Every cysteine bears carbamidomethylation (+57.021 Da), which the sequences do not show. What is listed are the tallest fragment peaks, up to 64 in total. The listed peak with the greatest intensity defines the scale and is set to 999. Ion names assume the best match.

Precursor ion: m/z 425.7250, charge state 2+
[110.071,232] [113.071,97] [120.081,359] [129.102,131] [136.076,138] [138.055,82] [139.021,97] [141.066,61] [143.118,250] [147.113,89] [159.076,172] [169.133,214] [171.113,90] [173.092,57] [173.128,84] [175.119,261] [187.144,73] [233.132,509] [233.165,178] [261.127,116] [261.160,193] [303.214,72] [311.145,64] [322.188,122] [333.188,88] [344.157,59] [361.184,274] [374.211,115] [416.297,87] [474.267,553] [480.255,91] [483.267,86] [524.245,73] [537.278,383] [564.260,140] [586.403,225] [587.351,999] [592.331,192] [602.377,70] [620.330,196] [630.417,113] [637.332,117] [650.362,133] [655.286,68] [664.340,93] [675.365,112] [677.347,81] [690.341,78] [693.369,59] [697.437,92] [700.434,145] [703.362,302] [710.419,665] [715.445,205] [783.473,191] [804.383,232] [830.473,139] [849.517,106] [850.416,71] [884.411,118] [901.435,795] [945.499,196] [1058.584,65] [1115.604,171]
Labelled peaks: 175.119 = y1 | 333.188 = y3 | 480.255 = y4 | 537.278 = y5 | 650.362 = y6 | 173.092 = a2 | 120.081 = imm F
Peptide: EALGFASR
ID confidence: 0.90
Calculated mass: 849.4345 Da | Error: +1.2 ppm | Bond coverage: 5 of 7 | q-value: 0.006 | Observed mass: 849.435 Da | Order not fixed by the main ion series: E1-A2, A6-S7
Likely also present: GTGLDDEGLIRK (3+), giving 147.113 = y1 | 159.076 = b2 | 303.214 = y2 | 416.297 = y3 | 586.403 = y5 | 715.445 = y6 | 830.473 = y7 | 945.499 = y8 | 1058.584 = y9 | 1115.604 = y10

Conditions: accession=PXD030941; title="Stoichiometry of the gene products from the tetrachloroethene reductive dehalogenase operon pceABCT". Cleavage enzyme: trypsin. Measurements were performed with Orbitrap Exploris 480 as the instrument.